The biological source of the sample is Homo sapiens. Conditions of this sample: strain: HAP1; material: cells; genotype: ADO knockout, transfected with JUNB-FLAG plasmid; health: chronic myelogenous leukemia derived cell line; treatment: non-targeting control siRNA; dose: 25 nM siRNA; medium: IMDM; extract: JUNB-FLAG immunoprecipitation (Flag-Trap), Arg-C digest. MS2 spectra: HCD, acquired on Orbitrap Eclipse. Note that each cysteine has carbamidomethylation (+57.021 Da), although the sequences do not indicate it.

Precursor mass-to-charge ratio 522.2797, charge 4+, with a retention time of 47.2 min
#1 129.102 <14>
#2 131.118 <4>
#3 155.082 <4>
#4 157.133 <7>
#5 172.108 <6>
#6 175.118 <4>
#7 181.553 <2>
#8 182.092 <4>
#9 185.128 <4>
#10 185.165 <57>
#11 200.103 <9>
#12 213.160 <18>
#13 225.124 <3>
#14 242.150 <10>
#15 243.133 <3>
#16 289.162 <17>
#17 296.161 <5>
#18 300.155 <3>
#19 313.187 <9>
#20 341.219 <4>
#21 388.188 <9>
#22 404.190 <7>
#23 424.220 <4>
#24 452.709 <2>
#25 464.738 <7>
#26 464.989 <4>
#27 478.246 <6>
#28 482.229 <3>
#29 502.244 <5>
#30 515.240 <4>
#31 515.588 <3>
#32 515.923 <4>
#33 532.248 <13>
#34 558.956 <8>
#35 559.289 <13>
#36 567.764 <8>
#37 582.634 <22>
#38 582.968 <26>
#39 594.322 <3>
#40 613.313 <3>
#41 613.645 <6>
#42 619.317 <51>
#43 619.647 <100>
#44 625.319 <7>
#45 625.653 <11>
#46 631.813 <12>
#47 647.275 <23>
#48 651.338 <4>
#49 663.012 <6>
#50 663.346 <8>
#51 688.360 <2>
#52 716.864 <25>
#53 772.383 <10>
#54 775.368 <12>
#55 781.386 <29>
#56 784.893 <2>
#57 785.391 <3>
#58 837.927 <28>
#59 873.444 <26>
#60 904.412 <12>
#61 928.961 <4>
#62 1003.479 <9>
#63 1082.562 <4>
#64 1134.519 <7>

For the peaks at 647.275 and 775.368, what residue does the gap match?
Here the gap is 128.093, a match for lysine (K) with its residue mass of 128.095.

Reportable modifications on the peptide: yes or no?
No, none.

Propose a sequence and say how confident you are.
VLQALEGLKMVEKDQDGGR
Est. probability: 99%

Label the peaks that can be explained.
{"int. AL-CO": 157.133, "int. QA-CO": 172.108, "y1": 175.118, "int. AL": 185.128, "a2": 185.165, "int. QA": 200.103, "b2": 213.160, "int. LE-H2O": 225.124, "int. LQ": 242.150, "int. LE": 243.133, "y3": 289.162, "int. LEG": 300.155, "int. LQA": 313.187, "b3": 341.219, "y7^2+": 388.188, "y4": 404.190, "y8^2+": 452.709, "y13^3+": 478.246, "y9^2+": 502.244, "y5": 532.248, "y15^3+": 558.956, "y15^3+ isotope": 559.289, "y10^2+": 567.764, "y16^3+": 582.634, "y16^3+ isotope": 582.968, "y17^3+": 625.319, "y17^3+ isotope": 625.653, "y11^2+": 631.813, "y6": 647.275, "y18^3+": 663.012, "y18^3+ isotope": 663.346, "y12^2+": 688.360, "y13^2+": 716.864, "y14-H2O^2+": 772.383, "y7": 775.368, "y14^2+": 781.386, "y15^2+": 837.927, "y16^2+": 873.444, "y8": 904.412, "y17-NH3^2+": 928.961, "y9": 1003.479, "y10": 1134.519}

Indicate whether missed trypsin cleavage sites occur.
missed=2; after K9 and K13.

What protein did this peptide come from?
Small ribosomal subunit protein eS19 (RPS19, P39019), residues 103 to 121.

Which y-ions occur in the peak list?
y1, y3, y4, y5, y6, y7, y8, y9, y10, y11, y12, y13, y14, y15, y16, y17 and y18.

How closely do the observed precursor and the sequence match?
m/z (calc) = 522.2795; error = +0.4 ppm.